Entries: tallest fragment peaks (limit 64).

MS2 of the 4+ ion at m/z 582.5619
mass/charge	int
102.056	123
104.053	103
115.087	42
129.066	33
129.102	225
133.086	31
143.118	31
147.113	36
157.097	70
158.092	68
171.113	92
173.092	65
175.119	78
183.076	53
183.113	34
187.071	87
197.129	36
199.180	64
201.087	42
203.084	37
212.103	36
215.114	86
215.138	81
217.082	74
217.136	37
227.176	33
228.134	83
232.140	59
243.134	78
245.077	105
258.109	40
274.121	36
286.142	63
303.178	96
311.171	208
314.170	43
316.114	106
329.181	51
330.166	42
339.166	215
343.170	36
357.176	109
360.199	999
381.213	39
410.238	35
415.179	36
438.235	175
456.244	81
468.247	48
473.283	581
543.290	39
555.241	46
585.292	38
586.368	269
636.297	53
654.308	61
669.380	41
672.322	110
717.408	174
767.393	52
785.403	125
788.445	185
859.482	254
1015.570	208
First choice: EAGVVSEIVADEIGVAAMLLGAGR (prob. 0.99)
Modifications: none
Formula: C100H171N27O34S
Calculated mass: 2326.2202 Da
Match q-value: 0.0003
Protein: Pyrimidine-nucleoside phosphorylase (pdp, P39142)
Protein positions: 342-365
Neutral mass: 2326.218 Da
Order not fixed by the main ion series: E1-A2, S6-E7, V9-I13, G14-V15
Labelled peaks: 360.199 [y4], 473.283 [y5], 586.368 [y6], 859.482 [y9], 129.102 [int(GV-28)], 339.166 [b4-18], 1015.570 [y11], 788.445 [y8], 438.235 [b5-18], 717.408 [y7], 785.403 [b8], 102.056 [a1], 672.322 [b7], 357.176 [b4], 316.114 [int(ADE)], 245.077 [int(DE)], 104.053 [imm. M], 303.178 [y3], 171.113 [int(VA)], 187.071 [int(AD)], 215.114 [y2-17], 228.134 [int(AGV)], 456.244 [b5], 215.138 [int(EI-28)], 243.134 [int(EI)], 175.119 [y1], 217.082 [int(SE)], 157.097 [int(GV)], 158.092 [y1-17], 173.092 [a2], 199.180 [int(LL-28)], 286.142 [int(VAD)], 654.308 [b7-18], 232.140 [y2], 183.076 [b2-18], 767.393 [b8-18], 329.181 [a4], 201.087 [b2], 330.166 [int(SEI)], 258.109 [b3], 203.084 [int(AM)], 343.170 [y4-17], 274.121 [int(AAM)], 415.179 [int(VADE)], 227.176 [int(LL)], 129.066 [int(AG)], 143.118 [int(VA-28)]

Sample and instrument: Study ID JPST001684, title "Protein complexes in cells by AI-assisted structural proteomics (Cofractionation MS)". The biological source of the sample is Bacillus subtilis subsp. subtilis str. 168. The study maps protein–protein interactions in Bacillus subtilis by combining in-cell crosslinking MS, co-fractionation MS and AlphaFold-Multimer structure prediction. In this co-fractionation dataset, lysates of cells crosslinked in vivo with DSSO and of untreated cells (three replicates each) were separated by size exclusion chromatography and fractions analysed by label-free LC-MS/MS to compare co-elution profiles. Proteins were cut into peptides with trypsin. Instrument for these spectra: Q Exactive.